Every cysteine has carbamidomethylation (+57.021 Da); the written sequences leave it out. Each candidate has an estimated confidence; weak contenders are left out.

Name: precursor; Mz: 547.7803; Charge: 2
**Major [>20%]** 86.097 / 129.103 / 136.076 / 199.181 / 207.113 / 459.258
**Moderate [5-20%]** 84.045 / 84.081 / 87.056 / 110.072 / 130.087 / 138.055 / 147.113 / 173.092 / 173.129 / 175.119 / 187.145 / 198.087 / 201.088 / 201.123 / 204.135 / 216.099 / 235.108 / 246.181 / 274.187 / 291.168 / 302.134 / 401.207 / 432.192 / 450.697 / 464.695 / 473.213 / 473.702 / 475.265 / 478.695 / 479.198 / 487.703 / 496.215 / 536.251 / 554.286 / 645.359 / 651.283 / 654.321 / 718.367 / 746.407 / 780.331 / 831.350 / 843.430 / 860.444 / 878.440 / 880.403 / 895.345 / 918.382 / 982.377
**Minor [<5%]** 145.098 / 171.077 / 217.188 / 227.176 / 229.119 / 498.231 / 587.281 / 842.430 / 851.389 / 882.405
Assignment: AYNTVSPASGK - fairly high, 90%
Chemical formula: C47H75N13O17
Error: +5.2 ppm
Share of listed intensity explained: 36%
Taxon: Segatella baroniae
Residues whose order the peaks leave open: A1-Y2, V5-S6, P7-A8
Labelled peaks: y(1) at 147.113; y(2) at 204.135; y(3) at 291.168; y(5) at 459.258; y(7) at 645.359; y(8) at 746.407; y(9) at 860.444; b(2) at 235.108; y(1)-18 at 129.103; y(1)-17 at 130.087; y(9)-17 at 843.430; b(4)-18 at 432.192; a(2) at 207.113; ASG-18 internal at 198.087; ASG internal at 216.099; K-17 immonium at 84.081; N immonium at 87.056; Y immonium at 136.076
Apparently also in the isolation window: LSDEDM[Oxidation]DVR, 2+, precursor 548.23. Ions: y(1) at 175.119; b(2) at 201.123; y(2) at 274.187; y(4) at 536.251; y(5) at 651.283; y(7) at 895.345; y(8) at 982.377

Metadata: The origin of the sample is Segatella baroniae B14. Sample details: strain: B14; material: cells; medium: M2-B. The protease used was trypsin. Spectra were recorded on Q Exactive HF using HCD fragmentation.